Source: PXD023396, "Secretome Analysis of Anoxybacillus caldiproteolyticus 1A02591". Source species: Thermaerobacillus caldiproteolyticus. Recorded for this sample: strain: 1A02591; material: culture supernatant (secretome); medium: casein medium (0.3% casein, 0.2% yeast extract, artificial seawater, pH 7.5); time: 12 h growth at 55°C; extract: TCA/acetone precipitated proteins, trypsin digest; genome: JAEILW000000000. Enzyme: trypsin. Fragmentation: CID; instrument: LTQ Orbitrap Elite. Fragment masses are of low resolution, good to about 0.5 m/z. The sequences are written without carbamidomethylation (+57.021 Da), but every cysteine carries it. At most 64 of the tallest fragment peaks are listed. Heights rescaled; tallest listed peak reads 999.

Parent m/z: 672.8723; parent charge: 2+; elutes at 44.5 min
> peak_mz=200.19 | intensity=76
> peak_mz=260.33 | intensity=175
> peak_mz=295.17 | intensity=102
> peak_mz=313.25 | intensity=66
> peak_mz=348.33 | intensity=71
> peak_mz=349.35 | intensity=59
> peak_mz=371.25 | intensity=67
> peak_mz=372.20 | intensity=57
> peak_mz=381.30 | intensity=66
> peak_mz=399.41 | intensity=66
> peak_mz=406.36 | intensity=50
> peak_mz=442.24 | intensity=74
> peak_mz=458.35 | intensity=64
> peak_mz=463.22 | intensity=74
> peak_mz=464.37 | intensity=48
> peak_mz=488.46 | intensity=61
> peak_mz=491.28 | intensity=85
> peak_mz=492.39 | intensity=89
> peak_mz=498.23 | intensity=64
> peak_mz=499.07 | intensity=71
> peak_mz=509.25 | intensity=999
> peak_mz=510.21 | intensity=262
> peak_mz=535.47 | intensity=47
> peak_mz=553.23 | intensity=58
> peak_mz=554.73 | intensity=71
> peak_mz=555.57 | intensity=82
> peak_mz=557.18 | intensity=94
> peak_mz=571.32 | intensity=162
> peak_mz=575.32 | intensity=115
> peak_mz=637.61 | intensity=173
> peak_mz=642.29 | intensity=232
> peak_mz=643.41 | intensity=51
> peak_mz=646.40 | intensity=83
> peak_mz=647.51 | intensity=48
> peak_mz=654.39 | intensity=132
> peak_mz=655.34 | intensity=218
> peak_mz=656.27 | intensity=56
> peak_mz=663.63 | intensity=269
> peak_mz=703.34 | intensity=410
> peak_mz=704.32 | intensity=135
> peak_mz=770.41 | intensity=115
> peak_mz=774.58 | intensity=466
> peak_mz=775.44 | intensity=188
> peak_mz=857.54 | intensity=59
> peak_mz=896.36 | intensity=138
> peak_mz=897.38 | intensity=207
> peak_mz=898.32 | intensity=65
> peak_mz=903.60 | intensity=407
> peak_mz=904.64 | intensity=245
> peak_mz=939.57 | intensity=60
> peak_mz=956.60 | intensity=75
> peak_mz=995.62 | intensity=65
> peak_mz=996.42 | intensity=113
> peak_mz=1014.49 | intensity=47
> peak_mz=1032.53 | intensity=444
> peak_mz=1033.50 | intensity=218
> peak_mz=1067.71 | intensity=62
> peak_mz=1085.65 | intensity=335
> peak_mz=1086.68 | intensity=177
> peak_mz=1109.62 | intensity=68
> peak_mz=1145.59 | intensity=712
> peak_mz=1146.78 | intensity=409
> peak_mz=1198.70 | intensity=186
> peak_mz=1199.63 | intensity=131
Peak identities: 200.19 -> b2, 260.33 -> y2, 295.17 -> b3-H2O, 313.25 -> b3, 371.25 -> y3-H2O, 442.24 -> b4, 488.46 -> y4, 553.23 -> b5-H2O, 571.32 -> b5, 575.32 -> y5, 637.61 -> y12++, 642.29 -> b6, 643.41 -> b6 M+1, 646.40 -> y6, 703.34 -> y7, 704.32 -> y7 M+1, 770.41 -> b8, 774.58 -> y8, 775.44 -> y8 M+1, 857.54 -> b9, 903.60 -> y9, 904.64 -> y9 M+1, 939.57 -> b10-NH3, 956.60 -> b10, 1014.49 -> y10-H2O, 1032.53 -> y10, 1033.50 -> y10 M+1, 1067.71 -> b11-H2O, 1085.65 -> b11, 1086.68 -> b11 M+1, 1145.59 -> y11, 1146.78 -> y11 M+1, 1198.70 -> b12, 1199.63 -> b12 M+1
Sequence: AKLEEAGASVEIK
Est. probability: 0.99
Mods: none | Formula: C58H101N15O21 | Monoisotopic mass: 1343.7296 Da | Mass error: +0.3 ppm | Intensity explained: 63% | Backbone bonds with an ion: 12 of 12 | Species: Thermaerobacillus caldiproteolyticus | Residues the ladder does not order: none